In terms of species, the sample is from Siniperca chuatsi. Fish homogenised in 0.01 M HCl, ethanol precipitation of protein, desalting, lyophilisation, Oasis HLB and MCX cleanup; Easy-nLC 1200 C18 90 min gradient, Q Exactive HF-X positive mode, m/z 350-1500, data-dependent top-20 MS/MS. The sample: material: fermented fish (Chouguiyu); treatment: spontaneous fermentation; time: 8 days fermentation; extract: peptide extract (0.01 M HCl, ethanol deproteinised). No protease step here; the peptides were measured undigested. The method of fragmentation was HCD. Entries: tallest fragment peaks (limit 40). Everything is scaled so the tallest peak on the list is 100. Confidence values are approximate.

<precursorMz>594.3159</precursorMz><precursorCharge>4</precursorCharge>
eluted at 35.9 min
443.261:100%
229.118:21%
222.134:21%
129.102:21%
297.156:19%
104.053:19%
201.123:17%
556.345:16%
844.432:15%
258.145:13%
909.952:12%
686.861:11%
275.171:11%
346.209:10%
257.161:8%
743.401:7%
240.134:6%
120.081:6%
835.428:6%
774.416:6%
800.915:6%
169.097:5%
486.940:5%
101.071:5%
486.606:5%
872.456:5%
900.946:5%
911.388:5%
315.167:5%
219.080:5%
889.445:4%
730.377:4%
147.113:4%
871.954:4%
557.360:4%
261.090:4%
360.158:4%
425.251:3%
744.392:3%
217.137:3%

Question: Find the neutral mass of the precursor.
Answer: 2373.234 Da [(m/z − 1.00728) × 4].

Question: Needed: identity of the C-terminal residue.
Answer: It is lysine (K).

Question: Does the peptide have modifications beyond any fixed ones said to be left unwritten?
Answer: Modifications to report: none.

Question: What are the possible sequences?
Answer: VEMEKKLEKGEAIDSMIPAQK
How sure: confident

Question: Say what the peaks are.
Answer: 101.071 [Imm-Q], 104.053 [Imm-M], 129.102 [y1-H2O], 147.113 [y1], 169.097 [internal PA], 201.123 [a2], 219.080 [internal SM], 222.134 [y4^2], 229.118 [b2], 257.161 [y2-H2O], 258.145 [y2-NH3], 261.090 [internal EM], 275.171 [y2], 297.156 [internal PAQ], 315.167 [internal EKG], 346.209 [y3], 360.158 [b3], 425.251 [y4-H2O], 443.261 [y4], 556.345 [y5], 686.861 [b12^2], 743.401 [b13^2], 774.416 [y7], 800.915 [b14^2], 835.428 [b15-H2O^2], 844.432 [b15^2], 889.445 [y8], 900.946 [b16-H2O^2], 909.952 [b16^2]

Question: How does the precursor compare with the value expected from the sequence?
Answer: With a calculated m/z of 594.3144, the error comes to +2.6 ppm.